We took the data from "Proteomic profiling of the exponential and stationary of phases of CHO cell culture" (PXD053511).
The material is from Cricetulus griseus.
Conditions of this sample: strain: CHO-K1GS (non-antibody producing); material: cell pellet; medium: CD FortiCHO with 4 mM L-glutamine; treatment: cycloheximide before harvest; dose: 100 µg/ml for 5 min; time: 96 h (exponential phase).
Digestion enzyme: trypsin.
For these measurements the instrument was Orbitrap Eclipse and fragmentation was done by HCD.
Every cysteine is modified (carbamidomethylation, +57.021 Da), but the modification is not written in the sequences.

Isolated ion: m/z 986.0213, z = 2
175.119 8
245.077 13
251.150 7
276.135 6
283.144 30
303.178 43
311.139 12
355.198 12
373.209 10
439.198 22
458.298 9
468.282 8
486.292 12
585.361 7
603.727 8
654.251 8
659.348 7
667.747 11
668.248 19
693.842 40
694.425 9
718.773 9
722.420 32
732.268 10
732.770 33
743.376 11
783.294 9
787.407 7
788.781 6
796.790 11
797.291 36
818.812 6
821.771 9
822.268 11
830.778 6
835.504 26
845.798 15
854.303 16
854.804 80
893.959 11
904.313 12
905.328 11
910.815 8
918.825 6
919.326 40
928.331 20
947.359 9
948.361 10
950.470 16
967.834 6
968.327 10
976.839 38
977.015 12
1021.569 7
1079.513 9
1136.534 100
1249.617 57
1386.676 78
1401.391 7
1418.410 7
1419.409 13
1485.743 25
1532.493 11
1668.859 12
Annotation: 175.12 (y1) | 303.18 (y3) | 659.35 (y7) | 787.41 (y8) | 950.47 (y9) | 1079.51 (y10) | 1136.53 (y11) | 1249.62 (y12) | 1386.68 (y13) | 693.84 (y13^2) | 1485.74 (y14) | 743.38 (y14^2) | 893.96 (y17^2) | 373.21 (b4) | 486.29 (b5) | 585.36 (b6) | 722.42 (b7) | 835.50 (b8) | 1021.57 (b10) | 1668.86 (b16) | 355.20 (b4-18) | 468.28 (b5-18) | 458.30 (a5) | 694.43 (a7) | 977.02 (precursor-18^2) | 251.15 (internal-HL)
ID: LASTLVHLGEYQAAVDGAR
Match confidence: 0.99
Modified residues: none
Molecular formula: C86H139N25O28
Monoisotopic mass: 1970.0221 Da
Mass error: +3.0 ppm